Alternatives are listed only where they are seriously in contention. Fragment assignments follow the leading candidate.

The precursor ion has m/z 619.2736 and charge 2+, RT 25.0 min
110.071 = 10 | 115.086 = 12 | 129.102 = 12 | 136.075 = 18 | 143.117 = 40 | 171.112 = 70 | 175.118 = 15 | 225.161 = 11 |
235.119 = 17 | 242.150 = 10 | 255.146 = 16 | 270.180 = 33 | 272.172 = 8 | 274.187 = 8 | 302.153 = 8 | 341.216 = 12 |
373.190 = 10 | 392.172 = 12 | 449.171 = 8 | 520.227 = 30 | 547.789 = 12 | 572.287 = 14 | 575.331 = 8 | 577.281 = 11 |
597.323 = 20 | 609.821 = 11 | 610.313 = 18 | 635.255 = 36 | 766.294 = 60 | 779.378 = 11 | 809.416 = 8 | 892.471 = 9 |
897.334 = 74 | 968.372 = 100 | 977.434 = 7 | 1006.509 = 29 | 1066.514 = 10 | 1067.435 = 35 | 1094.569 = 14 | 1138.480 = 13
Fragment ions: 143.117: a2; 171.112: b2; 175.118: y1; 242.150: AVA internal; 270.180: b3; 302.153: VAM internal; 341.216: b4; 373.190: AVAM internal; 392.172: y3; 449.171: y7^2; 520.227: y4; 635.255: y5; 766.294: y6; 897.334: y7; 968.372: y8; 1067.435: y9; 1138.480: y10
Proposed sequence: VAVAMMDQGC[+57.0215]R
Estimated confidence: 0.99
Not ruled out: none
Molecular formula: C48H84N16O16S3
Precursor error: -7.0 ppm
Explained intensity: 66%
Bonds covered: 9 of 10
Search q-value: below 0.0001
Order taken from the database: G9-C10

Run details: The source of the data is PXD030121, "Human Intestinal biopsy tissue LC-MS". Derived from Homo sapiens. Recorded for this sample: material: colon biopsy tissue; clinical group: severe ulcerative colitis; treatment: none (no infliximab history). The proteins had been digested by trypsin. MS instrument: Orbitrap Exploris 480 | fragmentation: HCD.